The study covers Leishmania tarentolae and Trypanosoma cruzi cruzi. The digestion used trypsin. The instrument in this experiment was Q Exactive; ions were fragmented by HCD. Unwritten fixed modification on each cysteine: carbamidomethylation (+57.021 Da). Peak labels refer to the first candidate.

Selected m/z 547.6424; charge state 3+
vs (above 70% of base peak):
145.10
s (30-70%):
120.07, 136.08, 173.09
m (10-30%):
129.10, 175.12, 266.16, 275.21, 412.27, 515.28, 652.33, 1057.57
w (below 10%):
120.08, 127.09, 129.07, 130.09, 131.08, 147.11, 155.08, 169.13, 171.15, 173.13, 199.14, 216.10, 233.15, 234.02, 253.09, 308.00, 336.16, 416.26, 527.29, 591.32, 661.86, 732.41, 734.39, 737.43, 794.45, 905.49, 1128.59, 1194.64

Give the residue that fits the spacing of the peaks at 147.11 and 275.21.
The residue mass of lysine (K) is 128.09, which matches the gap of 128.10.

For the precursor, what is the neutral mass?
Applying (m/z − 1.00728) × 3 yields 1639.905 Da.

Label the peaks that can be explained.
145.10 [a2+]; 136.08 [immonium Y]; 173.09 [b2+]; 129.10 [y1-H2O+]; 412.27 [y3+]; 275.21 [y2+]; 266.16 [int. HK]; 527.29 [y4+]; 147.11 [y1+]; 734.39 [b6+]; 794.45 [y7+]; 130.09 [y1-NH3+]; 336.16 [b3+]; 253.09 [int. DH]; 737.43 [y6+]; 155.08 [b2-H2O+]; 591.32 [int. PIDHK]

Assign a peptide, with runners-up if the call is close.
TAYLREIGPIDHKK
ID confidence: 99%
Could also be: none found